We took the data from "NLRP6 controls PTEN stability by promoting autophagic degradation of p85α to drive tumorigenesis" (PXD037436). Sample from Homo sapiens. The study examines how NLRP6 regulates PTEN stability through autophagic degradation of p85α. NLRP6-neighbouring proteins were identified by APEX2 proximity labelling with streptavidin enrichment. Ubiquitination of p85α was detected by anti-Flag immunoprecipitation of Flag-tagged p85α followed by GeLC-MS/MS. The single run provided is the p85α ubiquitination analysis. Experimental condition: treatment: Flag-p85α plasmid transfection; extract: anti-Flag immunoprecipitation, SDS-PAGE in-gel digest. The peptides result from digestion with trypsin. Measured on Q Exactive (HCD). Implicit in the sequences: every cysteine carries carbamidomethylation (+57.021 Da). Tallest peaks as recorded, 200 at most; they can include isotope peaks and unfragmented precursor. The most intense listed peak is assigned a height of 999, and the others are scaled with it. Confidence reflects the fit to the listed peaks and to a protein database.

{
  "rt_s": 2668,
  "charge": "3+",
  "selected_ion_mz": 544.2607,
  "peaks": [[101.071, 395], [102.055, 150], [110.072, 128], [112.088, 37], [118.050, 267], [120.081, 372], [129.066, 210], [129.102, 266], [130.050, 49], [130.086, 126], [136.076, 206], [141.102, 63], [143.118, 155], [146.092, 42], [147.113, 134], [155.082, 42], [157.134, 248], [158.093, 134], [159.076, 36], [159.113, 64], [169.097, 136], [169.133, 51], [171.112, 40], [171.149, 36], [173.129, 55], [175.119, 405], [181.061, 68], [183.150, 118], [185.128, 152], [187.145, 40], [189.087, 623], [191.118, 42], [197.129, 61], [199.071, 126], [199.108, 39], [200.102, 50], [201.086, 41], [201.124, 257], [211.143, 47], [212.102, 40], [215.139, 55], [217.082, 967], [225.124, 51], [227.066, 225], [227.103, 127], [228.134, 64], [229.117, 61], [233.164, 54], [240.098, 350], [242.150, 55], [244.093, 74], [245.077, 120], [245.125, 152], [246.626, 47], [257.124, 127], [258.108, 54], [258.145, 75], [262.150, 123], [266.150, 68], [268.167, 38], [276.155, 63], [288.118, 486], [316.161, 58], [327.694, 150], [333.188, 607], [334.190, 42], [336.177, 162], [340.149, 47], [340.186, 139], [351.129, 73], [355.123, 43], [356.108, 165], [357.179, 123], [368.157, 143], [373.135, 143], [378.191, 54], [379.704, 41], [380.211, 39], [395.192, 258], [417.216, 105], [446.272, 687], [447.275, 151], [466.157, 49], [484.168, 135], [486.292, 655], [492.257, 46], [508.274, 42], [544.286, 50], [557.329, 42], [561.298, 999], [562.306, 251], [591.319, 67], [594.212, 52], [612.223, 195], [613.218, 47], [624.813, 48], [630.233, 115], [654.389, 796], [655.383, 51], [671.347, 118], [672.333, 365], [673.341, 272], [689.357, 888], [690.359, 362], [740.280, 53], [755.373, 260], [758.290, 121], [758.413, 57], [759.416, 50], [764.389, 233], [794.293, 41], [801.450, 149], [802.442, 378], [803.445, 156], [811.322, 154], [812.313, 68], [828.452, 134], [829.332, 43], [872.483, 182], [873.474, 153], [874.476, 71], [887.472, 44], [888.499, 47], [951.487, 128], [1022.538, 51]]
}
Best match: EDEQQQALQDIASR (confidence 99%)
Mods: none
Calculated mass: 1629.7594 Da
Error: +0.5 ppm
Backbone bonds with an ion: 10 of 13
Organism: Homo sapiens
Neutral mass: 1629.760 Da
Ions assigned: 101.071 Q immonium | 102.055 a1 | 112.088 R-NH3 immonium | 157.134 int AL-CO | 158.093 y1-NH3 | 159.076 int AS | 175.119 y1 | 185.128 int AL | 200.102 int QA | 201.124 int DI-CO | 217.082 a2 | 227.066 b2-H2O | 229.117 int DI | 240.098 int EQ-H2O | 242.150 int LQ | 244.093 int QD | 245.077 b2 | 245.125 y2-NH3 | 257.124 int QQ | 258.108 int EQ | 262.150 y2 | 316.161 y3-NH3 | 333.188 y3 | 334.190 y3 13C | 336.177 y6-H2O++ | 355.123 int DEQ-H2O | 356.108 b3-H2O | 357.179 int LQD | 373.135 int DEQ | 446.272 y4 | 447.275 y4 13C | 484.168 b4-H2O | 561.298 y5 | 562.306 y5 13C | 612.223 b5-H2O | 630.233 b5 | 671.347 y6-H2O | 672.333 y6-NH3 | 673.341 y6-NH3 13C | 689.357 y6 | 690.359 y6 13C | 740.280 b6-H2O | 758.290 b6 | 802.442 y7 | 803.445 y7 13C | 811.322 b7-H2O | 812.313 b7-NH3 | 829.332 b7 | 873.474 y8 | 874.476 y8 13C